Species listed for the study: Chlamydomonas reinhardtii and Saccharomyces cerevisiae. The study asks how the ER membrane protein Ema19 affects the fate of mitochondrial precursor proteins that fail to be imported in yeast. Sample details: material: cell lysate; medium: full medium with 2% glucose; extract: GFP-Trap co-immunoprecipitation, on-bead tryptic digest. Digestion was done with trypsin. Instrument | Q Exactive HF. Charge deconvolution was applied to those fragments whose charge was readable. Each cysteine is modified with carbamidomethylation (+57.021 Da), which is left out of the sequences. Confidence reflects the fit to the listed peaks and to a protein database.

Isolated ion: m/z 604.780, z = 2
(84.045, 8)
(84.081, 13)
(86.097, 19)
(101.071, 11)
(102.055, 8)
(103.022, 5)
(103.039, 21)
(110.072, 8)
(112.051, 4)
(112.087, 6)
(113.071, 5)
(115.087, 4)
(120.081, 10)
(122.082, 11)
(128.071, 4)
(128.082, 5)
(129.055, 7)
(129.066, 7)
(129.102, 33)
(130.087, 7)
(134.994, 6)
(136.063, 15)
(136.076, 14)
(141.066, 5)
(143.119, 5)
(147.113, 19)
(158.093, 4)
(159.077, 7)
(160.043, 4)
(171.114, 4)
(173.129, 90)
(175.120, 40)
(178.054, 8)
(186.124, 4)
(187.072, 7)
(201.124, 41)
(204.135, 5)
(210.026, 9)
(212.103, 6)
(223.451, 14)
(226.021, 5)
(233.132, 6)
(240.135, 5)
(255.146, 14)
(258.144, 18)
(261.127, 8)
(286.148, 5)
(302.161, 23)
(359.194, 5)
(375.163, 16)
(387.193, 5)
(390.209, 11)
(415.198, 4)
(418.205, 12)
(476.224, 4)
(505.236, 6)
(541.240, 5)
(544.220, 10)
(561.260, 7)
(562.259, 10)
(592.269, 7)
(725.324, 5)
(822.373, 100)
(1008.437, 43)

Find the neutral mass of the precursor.
Computed: 1207.545 Da. Method: (m/z − 1.00728) × 2.

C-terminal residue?
Arginine [R].

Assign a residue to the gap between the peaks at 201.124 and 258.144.
Between the peaks lies a gap of 57.020, matching glycine (G), for which the residue mass is 57.021.

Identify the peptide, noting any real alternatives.
TVGEPYGDQSR [99%]

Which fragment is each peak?
84.045 = immonium E-H2O, 101.071 = immonium Q, 102.055 = immonium E, 112.087 = immonium R-NH3, 136.076 = immonium Y, 158.093 = y1-NH3, 159.077 = internal GE-CO, 173.129 = a2, 175.120 = y1, 187.072 = internal GE, 201.124 = b2, 240.135 = b3-H2O, 258.144 = b3, 359.194 = a4, 387.193 = b4, 390.209 = y3, 505.236 = y4, 562.259 = y5, 725.324 = y6, 822.373 = y7, 1008.437 = y9

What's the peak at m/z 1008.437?
What appears at m/z 1008.437 is y9, namely the last 9 residues (GEPYGDQSR), charge 1+.

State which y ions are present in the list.
y1, y3, y4, y5, y6, y7 and y9.

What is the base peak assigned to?
The annotation at m/z 822.373 is y7, which stands for the last 7 residues (PYGDQSR), charge 1+.

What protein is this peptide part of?
Kelch repeat-containing protein 1 (KEL1, P38853, Saccharomyces cerevisiae), residues 967 to 977.